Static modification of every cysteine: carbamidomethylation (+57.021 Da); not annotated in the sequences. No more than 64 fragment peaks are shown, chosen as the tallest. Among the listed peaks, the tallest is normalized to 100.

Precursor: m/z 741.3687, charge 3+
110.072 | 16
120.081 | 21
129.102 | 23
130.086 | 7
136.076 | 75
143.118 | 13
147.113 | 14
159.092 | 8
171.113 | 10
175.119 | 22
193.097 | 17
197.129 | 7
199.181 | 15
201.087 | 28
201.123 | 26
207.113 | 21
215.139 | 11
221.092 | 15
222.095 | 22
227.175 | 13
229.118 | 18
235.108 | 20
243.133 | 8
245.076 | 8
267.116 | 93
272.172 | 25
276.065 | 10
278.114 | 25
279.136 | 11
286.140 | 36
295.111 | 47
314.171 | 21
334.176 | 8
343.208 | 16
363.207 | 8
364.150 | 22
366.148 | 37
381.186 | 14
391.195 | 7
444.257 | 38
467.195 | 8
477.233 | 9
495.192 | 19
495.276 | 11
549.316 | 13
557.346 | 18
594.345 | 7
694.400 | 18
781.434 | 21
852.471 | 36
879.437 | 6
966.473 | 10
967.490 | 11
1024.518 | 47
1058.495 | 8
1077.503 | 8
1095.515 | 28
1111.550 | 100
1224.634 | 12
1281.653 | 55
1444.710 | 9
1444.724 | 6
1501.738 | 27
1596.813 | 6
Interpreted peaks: 175.119 y1 +R | 272.172 y2 +P | 343.208 y3 +A | 444.257 y4 +T | 557.346 y5 +I | 694.400 y6 +H | 781.434 y7 +S | 852.471 y8 +A | 967.490 y9 +D | 1024.518 y10 +G | 1224.634 y12 +LS | 1281.653 y13 +G | 1444.724 y14 +Y | 1501.738 y15 +G | 295.111 b2 +MY | 366.148 b3 +A | 495.192 b4 +E | 1111.550 b10 | 1596.813 y16-H2O | 267.116 a2 | 467.195 a4 | 143.118 internal-LG-CO | 171.113 internal-LG | 193.097 internal-GY-CO | 197.129 internal-IT-H2O | 199.181 internal-IL-CO | 201.087 internal-AE | 201.123 internal-LS | 207.113 internal-YA-CO | 215.139 internal-IT | 221.092 internal-GY | 227.175 internal-IL | 235.108 internal-YA | 243.133 internal-EI | 278.114 internal-GYG | 314.171 internal-AEI | 334.176 internal-LGY | 364.150 internal-YAE | 391.195 internal-LGYG | 477.233 internal-YAEI | 110.072 imm H | 136.076 imm Y
Peptide: MYAEILGYGLSGDASHITAPR (prob. 99%)
Elemental formula: C98H152N26O31S | Error: +0.2 ppm | Explained intensity: 78% | Neutral mass: 2221.084 Da

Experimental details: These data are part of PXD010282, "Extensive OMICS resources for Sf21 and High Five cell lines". The study's record names Spodoptera frugiperda and Trichoplusia ni. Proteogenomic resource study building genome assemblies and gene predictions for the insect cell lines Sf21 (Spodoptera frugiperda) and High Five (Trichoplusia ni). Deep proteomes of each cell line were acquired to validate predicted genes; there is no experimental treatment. Experimental condition: strain: Sf21; material: cells; extract: tryptic peptides, high pH reversed-phase prefractionated; method: MaxQuant Andromeda peak list, HCD FTMS. The peptides result from digestion with trypsin. Peaks come from MaxQuant's processed lists, in which most multiply charged fragments are given as 1+.